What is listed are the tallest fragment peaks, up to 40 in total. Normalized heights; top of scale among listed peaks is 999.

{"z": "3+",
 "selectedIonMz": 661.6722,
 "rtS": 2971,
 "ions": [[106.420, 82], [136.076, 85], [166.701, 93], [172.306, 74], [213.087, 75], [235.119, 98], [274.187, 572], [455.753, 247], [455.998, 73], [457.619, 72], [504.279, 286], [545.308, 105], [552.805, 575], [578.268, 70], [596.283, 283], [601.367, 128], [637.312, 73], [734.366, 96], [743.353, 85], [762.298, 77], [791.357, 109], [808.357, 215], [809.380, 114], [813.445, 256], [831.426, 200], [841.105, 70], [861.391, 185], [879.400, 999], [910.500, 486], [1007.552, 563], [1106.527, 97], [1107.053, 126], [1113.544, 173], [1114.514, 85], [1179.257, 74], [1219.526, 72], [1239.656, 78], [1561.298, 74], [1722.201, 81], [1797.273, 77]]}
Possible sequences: {"HPFDVPDAPPPPN[Deamidated]IVDVR": "99%"}
Mods: deamidation on N13
Theoretical neutral mass: 1981.9898 Da
Precursor error: +2.5 ppm
Protein's organism: Homo sapiens
Precursor neutral mass: 1981.995 Da
Residues whose order the peaks leave open: H1-P2, F3-V5, P6-D7, P12-N13, I14-D16, V17-R18
Fragment ions: 879.400 [b8+], 552.805 [y10++], 274.187 [y2+], 1007.552 [y9+], 910.500 [y8+], 504.279 [y9++], 596.283 [b5+], 813.445 [y7+], 455.753 [y8++], 808.357 [b7+], 861.391 [b8-H2O+], 601.367 [y5+], 235.119 [b2+], 213.087 [int. PD], 578.268 [b5-H2O+]

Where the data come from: Sample species: Homo sapiens. Sample conditions: clinical group: histologically normal; time: adult; material: heart; extract: basic reversed-phase peptide fractionation; method: basic reversed-phase fractionation, LTQ Orbitrap Velos; fraction: 04. The proteins were cleaved with trypsin. Peptide fragmentation: HCD.